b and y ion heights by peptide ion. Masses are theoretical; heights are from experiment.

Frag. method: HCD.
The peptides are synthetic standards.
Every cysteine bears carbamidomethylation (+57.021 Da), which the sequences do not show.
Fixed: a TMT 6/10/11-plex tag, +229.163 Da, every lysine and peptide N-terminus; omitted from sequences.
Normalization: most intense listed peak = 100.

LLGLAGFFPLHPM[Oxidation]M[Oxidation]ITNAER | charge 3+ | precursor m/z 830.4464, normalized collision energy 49
175.119[38%] (y1);
245.124[2%] (y4^2);
304.162[3%] (y2);
343.254[61%] (b1);
375.199[5%] (y3);
456.338[36%] (b2);
489.242[18%] (y4);
513.360[76%] (b3);
590.289[13%] (y5);
626.444[64%] (b4);
697.481[45%] (b5);
703.373[12%] (y6);
754.502[100%] (b6);
850.409[1%] (y7);
901.571[37%] (b7);
1048.639[14%] (b8);
1258.776[1%] (b10)

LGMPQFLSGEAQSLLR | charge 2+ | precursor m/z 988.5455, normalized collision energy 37
175.119[29%] (y1);
288.203[5%] (y2);
343.254[37%] (b1);
400.276[83%] (b2);
401.287[10%] (y3);
488.319[7%] (y4);
531.316[87%] (b3);
616.378[5%] (y5);
628.369[2%] (b4);
687.415[26%] (y6);
723.391[4%] (y13^2);
756.428[23%] (b5);
816.457[3%] (y7);
873.479[11%] (y8);
903.496[19%] (b6);
960.511[28%] (y9);
1016.580[17%] (b7);
1073.595[18%] (y10);
1103.612[8%] (b8);
1160.634[4%] (b9);
1220.663[20%] (y11);
1289.676[12%] (b10);
1348.722[7%] (y12);
1360.713[6%] (b11);
1445.775[100%] (y13);
1488.772[4%] (b12);
1575.804[2%] (b13);
1576.815[8%] (y14);
1633.837[30%] (y15);
1688.888[2%] (b14);
1801.972[6%] (b15)

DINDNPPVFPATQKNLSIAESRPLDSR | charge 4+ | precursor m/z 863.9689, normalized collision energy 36
175.119[6%] (y1);
262.151[100%] (y2);
345.197[11%] (b1);
415.728[10%] (y7^2);
458.281[7%] (b2);
572.324[8%] (b3);
587.315[7%] (y5);
682.050[1%] (y16^3);
687.351[43%] (b4);
738.080[11%] (y18^3);
787.103[7%] (y19^3);
801.394[71%] (b5);
830.448[3%] (y7);
852.476[6%] (y21^3);
884.827[14%] (y22^3);
898.447[4%] (b6);
908.018[1%] (y14^2);
922.841[2%] (y23^3);
956.187[2%] (b22^3);
972.047[2%] (y15^2);
995.500[1%] (b7);
1022.571[3%] (y16^2);
1055.570[1%] (b15^2);
1058.090[3%] (y17^2);
1064.575[30%] (b25^3);
1093.586[3%] (b26^3);
1094.568[9%] (b8);
1106.616[29%] (y18^2);
1180.150[12%] (y19^2);
1229.684[4%] (y20^2);
1241.636[5%] (b9);
1247.689[1%] (b19^2);
1278.211[15%] (y21^2);
1312.210[2%] (b20^2);
1326.737[4%] (y22^2);
1383.759[1%] (y23^2)

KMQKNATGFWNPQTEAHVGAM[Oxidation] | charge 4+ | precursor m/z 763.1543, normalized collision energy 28
166.053[10%] (y1);
294.112[3%] (y3);
393.180[7%] (y4);
516.316[3%] (b8^3);
528.743[38%] (y10^2);
530.239[7%] (y5);
565.339[21%] (b9^3);
601.276[7%] (y6);
627.365[24%] (b10^3);
665.380[100%] (b11^3);
740.417[10%] (b13^3);
745.460[3%] (b7^2);
773.971[7%] (b8^2);
831.367[17%] (y8);
840.793[3%] (b16^3);
847.505[17%] (b9^2);
940.545[14%] (b10^2);
997.566[48%] (b11^2);
1056.478[21%] (y10)

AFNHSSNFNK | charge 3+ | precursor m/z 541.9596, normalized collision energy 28
301.207[6%] (b1);
350.192[96%] (b4^2);
376.219[6%] (y4^2);
376.276[44%] (y1);
393.708[100%] (b5^2);
437.224[30%] (b6^2);
490.319[91%] (y2);
494.246[62%] (b7^2);
531.780[12%] (y7^2);
562.319[75%] (b3);
567.780[38%] (b8^2);
624.802[12%] (b9^2);
637.387[59%] (y3);
699.378[33%] (b4);
751.430[48%] (y4);
786.410[8%] (b5);
838.462[75%] (y5);
925.494[23%] (y6)

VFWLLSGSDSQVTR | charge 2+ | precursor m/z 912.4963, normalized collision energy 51
175.119[45%] (y1);
276.167[10%] (y2);
329.239[100%] (b1);
375.235[4%] (y3);
476.307[58%] (b2);
503.294[2%] (y4);
590.326[17%] (y5);
662.386[22%] (b3);
775.470[10%] (b4);
888.555[1%] (b5)

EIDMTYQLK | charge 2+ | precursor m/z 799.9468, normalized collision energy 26
359.213[45%] (b1);
376.276[50%] (y1);
472.297[26%] (b2);
489.360[27%] (y2);
587.324[100%] (b3);
617.418[23%] (y3);
718.364[21%] (b4);
780.482[24%] (y4);
819.412[26%] (b5);
881.529[24%] (y5);
982.475[16%] (b6);
1012.570[64%] (y6);
1110.534[33%] (b7);
1127.597[32%] (y7);
1223.618[22%] (b8);
1240.681[26%] (y8)

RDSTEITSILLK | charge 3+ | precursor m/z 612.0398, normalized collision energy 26
251.153[6%] (b2^2);
301.726[5%] (y3^2);
345.193[1%] (b4^2);
358.268[1%] (y4^2);
376.276[61%] (y1);
409.714[18%] (b5^2);
466.256[15%] (b6^2);
489.360[100%] (y2);
516.780[27%] (b7^2);
560.296[48%] (b8^2);
602.444[83%] (y3);
616.838[90%] (b9^2);
673.380[99%] (b10^2);
715.528[13%] (y4);
729.922[32%] (b11^2);
802.560[13%] (y5);
818.421[4%] (b5);
903.608[8%] (y6);
931.505[6%] (b6);
1016.692[3%] (y7);
1032.552[3%] (b7);
1119.584[7%] (b8);
1232.668[6%] (b9);
1333.814[1%] (y10);
1345.752[1%] (b10)

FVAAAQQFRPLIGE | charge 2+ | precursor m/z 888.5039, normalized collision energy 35
148.060[2%] (y1);
205.082[3%] (y2);
318.166[6%] (y3);
377.239[100%] (b1);
476.307[61%] (b2);
528.303[18%] (y5);
547.344[44%] (b3);
618.381[41%] (b4);
624.856[42%] (b9^2);
673.383[3%] (b10^2);
684.404[7%] (y6);
689.418[27%] (b5);
729.925[16%] (b11^2);
786.467[15%] (b12^2);
814.977[9%] (b13^2);
817.477[19%] (b6);
831.472[9%] (y7);
945.536[13%] (b7);
959.531[8%] (y8);
1087.589[9%] (y9);
1092.604[6%] (b8);
1158.627[18%] (y10);
1229.664[21%] (y11);
1248.705[2%] (b9);
1300.701[36%] (y12);
1399.769[24%] (y13)